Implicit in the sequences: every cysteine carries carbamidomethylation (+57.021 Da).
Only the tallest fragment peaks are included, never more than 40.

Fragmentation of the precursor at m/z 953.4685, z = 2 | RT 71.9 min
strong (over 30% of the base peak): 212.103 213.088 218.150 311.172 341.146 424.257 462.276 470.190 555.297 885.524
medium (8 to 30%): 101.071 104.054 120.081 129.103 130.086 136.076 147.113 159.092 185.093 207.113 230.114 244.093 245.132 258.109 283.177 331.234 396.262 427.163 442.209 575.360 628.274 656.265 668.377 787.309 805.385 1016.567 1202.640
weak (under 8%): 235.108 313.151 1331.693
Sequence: FSPDQEWMPNVIMIAK (0.99)
Modifications: none
Chemical formula: C87H132N20O24S2
Mass error: +3.1 ppm
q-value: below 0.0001
Measured neutral mass: 1904.922 Da
Fragment matches: 147.11 = y(1) | 218.15 = y(2) | 331.23 = y(3) | 462.28 = y(4) | 575.36 = y(5) | 885.52 = y(8) | 1016.57 = y(9) | 1202.64 = y(10) | 1331.69 = y(11) | 235.11 = b(2) | 129.10 = y(1)-18 | 130.09 = y(1)-17 | 207.11 = a(2) | 311.17 = PNV internal | 341.15 = PDQ internal | 424.26 = PNVI internal | 442.21 = MPNV internal | 470.19 = PDQE internal | 555.30 = PNVIM internal | 656.27 = PDQEW internal | 668.38 = PNVIMI internal | 787.31 = PDQEWM internal | 101.07 = immonium Q | 104.05 = immonium M | 120.08 = immonium F | 159.09 = immonium W

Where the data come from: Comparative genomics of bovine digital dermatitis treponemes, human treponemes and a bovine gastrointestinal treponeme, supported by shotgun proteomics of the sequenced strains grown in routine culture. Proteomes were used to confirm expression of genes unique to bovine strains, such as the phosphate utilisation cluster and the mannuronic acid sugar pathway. Digested with trypsin. The mass spectrometer used for acquisition was Q Exactive.